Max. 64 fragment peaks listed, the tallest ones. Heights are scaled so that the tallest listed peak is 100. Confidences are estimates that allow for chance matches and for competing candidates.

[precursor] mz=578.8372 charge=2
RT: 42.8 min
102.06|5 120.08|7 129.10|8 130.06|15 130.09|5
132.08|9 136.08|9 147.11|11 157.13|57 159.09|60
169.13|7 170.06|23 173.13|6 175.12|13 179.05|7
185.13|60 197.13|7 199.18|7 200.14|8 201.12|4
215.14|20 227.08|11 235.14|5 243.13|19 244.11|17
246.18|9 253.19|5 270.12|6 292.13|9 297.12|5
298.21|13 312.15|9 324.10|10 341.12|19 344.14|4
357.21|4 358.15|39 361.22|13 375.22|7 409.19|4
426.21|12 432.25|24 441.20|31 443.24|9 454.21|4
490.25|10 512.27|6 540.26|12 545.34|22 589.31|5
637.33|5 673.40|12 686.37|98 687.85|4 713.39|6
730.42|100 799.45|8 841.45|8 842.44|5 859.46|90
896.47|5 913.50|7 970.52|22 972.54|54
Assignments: 102.06: imm E, 157.13: a2+, 175.12: y1+, 185.13: b2+, 215.14: int(LE-CO), 243.13: int(LE), 298.21: b3+, 361.22: y3+, 432.25: y4+, 545.34: y5+, 673.40: y6+, 713.39: y7-NH3+, 730.42: y7+, 841.45: y8-H2O+, 842.44: y8-NH3+, 859.46: y8+, 972.54: y9+
Sequences that fit:
* ALLEGQLASVR	99%
Precursor error: -1.1 ppm
Matched intensity: 47%
Backbone bonds with an ion: 8 of 10
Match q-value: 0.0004
Source protein: Major antigen-like (LOC116302485, A0A6P8ILG1)
Observed mass: 1155.660 Da
Specificity: one end was not made by the enzyme
Order taken from the database: A1-L2, S9-V10

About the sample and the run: The sample was sourced from Actinia fragacea. The protein sample was treated with trypsin for digestion. Run on Q Exactive HF, fragmented with HCD.